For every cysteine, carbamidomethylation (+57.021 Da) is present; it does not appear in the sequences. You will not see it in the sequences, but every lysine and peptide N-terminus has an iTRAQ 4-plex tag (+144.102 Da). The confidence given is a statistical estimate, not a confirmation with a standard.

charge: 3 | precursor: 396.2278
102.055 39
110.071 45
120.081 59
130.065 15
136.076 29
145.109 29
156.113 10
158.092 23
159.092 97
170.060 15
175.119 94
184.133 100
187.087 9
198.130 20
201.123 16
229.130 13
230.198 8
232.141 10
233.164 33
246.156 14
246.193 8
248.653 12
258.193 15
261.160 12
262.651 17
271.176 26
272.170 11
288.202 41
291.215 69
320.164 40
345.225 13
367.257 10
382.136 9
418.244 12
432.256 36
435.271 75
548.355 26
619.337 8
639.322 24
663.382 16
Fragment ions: y1 +R at 175.119, y2 +L at 288.202, y3 +F at 435.271, y4 +I at 548.355, y5 +D at 663.382, b1 +L at 258.193, b2^2 +H at 198.130, b3^2 +E at 262.651, b4 +D at 639.322, b4^2 at 320.164, y1-17 at 158.092, y2-17 at 271.176, y3-17 at 418.244, a1 at 230.198, a2 at 367.257, internal IF-28 at 233.164, internal IF at 261.160, internal HED at 382.136, imm E at 102.055, imm H at 110.071, imm F at 120.081, whole tag at 145.109
Best hit: LHEDIFLR
Probability correct: 99%
Modifications: only the fixed ones
Molecular formula: C52[13C]3H87N14[15N]O14
Calculated monoisotopic mass: 1185.6628 Da
Error: -1.0 ppm
Intensity explained: 58%
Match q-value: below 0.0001
From protein: Aminoacylase-1 (Acy1, Q99JW2)
Position in protein: 379-386
Species: Mus musculus
Precursor neutral mass: 1185.662 Da

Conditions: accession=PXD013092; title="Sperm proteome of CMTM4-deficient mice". Organism: Mus musculus. The sample: material: sperm; itraq mix: Cmtm4 knockout and wild type. Digested with trypsin. The instrument in this experiment was Q Exactive.